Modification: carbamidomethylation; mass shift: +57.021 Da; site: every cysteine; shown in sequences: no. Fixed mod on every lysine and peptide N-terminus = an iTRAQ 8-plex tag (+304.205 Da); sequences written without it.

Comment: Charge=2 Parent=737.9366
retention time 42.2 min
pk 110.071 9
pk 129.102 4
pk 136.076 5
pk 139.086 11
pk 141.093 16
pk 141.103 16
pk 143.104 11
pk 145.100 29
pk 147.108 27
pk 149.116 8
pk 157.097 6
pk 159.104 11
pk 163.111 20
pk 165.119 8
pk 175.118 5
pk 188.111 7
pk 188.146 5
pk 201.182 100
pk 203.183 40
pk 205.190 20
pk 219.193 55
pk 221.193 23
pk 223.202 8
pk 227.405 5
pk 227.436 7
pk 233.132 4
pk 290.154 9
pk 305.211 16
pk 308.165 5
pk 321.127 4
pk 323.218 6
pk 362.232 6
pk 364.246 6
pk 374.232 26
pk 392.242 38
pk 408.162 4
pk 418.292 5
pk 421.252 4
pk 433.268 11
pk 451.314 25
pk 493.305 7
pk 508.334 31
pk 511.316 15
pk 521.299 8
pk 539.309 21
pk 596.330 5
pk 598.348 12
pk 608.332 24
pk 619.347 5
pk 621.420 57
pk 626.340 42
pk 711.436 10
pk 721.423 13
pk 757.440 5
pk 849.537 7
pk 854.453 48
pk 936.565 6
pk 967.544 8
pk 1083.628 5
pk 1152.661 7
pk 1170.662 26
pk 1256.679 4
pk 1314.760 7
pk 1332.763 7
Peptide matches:
1) SFSLN[+0.9840]LGK [99%]
Formula: C53[13C]14H111N15[15N]2O19; Error: -4.5 ppm; Residues the ladder does not order: L4-N5
Interpreted peaks:
305.211: cleaved tag
364.246: a1
392.242: b1
451.314: y1
508.334: y2
511.316: a2
521.299: b2-H2O
539.309: b2
598.348: a3
608.332: b3-H2O
621.420: y3
626.340: b3
721.423: b4-H2O
849.537: y5
854.453: b5
936.565: y6
967.544: b6
1083.628: y7

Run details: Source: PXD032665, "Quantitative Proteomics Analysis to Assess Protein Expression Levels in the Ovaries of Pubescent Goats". The origin of the sample is Capra hircus. Recorded for this sample: strain: Anhui white goat; material: ovary; itraq mix: prepubertal and pubertal ovaries. The protease used was trypsin. Acquisition was done on Q Exactive HF.